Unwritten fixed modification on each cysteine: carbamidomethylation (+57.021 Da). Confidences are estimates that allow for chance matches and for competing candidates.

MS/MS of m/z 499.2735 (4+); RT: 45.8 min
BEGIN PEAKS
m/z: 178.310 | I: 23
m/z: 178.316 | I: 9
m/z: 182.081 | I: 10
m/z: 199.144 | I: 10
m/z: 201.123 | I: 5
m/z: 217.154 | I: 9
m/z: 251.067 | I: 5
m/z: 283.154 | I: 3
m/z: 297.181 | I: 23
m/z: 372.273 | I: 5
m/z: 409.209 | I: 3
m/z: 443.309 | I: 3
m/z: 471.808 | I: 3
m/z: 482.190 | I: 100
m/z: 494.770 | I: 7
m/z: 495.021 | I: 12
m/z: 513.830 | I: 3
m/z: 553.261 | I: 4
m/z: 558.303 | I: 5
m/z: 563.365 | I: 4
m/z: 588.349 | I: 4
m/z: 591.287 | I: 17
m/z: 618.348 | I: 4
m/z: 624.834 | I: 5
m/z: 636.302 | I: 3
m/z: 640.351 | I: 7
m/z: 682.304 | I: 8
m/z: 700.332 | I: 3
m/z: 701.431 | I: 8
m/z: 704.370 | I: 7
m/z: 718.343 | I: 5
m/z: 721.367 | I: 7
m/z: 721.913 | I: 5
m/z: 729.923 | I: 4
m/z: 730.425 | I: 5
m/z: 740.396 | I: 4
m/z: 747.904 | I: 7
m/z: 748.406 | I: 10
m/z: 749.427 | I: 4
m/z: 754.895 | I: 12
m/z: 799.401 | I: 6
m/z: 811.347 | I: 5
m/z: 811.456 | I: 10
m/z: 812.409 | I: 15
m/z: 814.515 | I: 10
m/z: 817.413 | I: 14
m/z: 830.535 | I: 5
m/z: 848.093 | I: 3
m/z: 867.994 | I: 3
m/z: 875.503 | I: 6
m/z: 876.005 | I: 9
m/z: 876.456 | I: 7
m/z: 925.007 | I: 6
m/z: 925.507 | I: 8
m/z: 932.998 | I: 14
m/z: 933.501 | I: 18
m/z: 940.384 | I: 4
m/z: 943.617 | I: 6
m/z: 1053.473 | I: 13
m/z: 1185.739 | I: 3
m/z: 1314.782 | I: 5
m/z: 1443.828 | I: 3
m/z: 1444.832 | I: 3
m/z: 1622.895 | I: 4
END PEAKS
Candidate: EDKYEEEIKILTDKLK (confidence 99%)
Chemical formula: C89H148N20O31
Calculated mass: 1993.0619 Da
Precursor mass error: +1.5 ppm
Share of listed intensity explained: 40%
Source protein: Tropomyosin alpha-3 chain (TPM3, P06753)
Protein positions: 219-234
Fragment annotation:
  372.273 z3
  471.808 z8 2+
  494.770 precursor-H2O 4+
  495.021 precursor-NH3 4+
  553.261 c4
  588.349 z5
  591.287 c9 2+
  682.304 c5
  701.431 z6
  704.370 c11 2+
  721.913 z12 2+
  729.923 y12 2+
  730.425 y12 2+ isotope
  754.895 c12 2+
  811.347 c6
  811.456 y13 2+
  812.409 c13 2+
  814.515 z7
  830.535 y7
  875.503 y14 2+
  876.005 y14 2+ isotope
  876.456 c14 2+
  925.007 z15 2+
  925.507 z15 2+ isotope
  940.384 c7
  943.617 z8+H
  1053.473 c8
  1185.739 z10+H
  1314.782 z11+H
  1443.828 z12+H
  1444.832 z12+H isotope

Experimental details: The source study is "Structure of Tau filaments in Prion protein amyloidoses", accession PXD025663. The analysed material came from Homo sapiens. Recorded for this sample: material: frontal cortex; clinical group: Alzheimer disease; extract: sarkosyl-insoluble Tau fraction. Proteolysis: trypsin. The measurements used Orbitrap Fusion Lumos as the mass spectrometer and EThcD for fragmentation.